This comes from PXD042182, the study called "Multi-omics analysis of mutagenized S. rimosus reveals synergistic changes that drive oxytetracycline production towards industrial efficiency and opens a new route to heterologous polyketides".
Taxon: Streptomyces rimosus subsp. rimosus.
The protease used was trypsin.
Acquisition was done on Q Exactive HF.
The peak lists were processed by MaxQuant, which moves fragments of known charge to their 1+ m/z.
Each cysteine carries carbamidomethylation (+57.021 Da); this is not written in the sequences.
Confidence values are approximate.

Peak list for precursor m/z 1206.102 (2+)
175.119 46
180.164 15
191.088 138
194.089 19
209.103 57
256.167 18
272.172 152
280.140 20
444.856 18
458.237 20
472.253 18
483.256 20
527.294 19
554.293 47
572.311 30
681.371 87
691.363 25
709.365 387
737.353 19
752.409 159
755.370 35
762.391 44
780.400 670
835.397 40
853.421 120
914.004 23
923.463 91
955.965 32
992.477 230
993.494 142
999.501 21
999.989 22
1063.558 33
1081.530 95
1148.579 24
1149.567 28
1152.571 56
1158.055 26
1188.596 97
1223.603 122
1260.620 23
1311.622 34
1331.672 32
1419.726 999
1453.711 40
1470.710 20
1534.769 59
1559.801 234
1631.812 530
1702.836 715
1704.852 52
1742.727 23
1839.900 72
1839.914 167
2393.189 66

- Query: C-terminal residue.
  Proline, written P.

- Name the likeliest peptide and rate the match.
  ALTGASAHAPDPVAASAAPPAEADRP
How sure: confident, 99%

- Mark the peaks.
  y15 1419.726 | y18 1702.836 | b9 780.400 | y17 1631.812 | b8 709.365 | b18 1559.801 | b11 992.477 | a9 752.409 | y2 272.172 | y13 1223.603 | b13 1188.596 | y11 1081.530 | y9 923.463 | a8 681.371 | y19 1839.900 | y16 1534.769 | internal AH 209.103 | y12 1152.571 | b7-H2O 554.293 | b9-H2O 762.391 | y8-NH3 835.397 | y7 755.370 | y20++ 955.965 | b7 572.311 | b8-H2O 691.363 | b25++ 1148.579 | y21++ 999.501 | internal AHA 280.140 | b17-H2O 1470.710 | b6-H2O 483.256 | y4 458.237 | y7-H2O 737.353

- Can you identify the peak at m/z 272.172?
  The peak at m/z 272.172 comes from y2, that is, the last 2 residues (RP), charge 1+.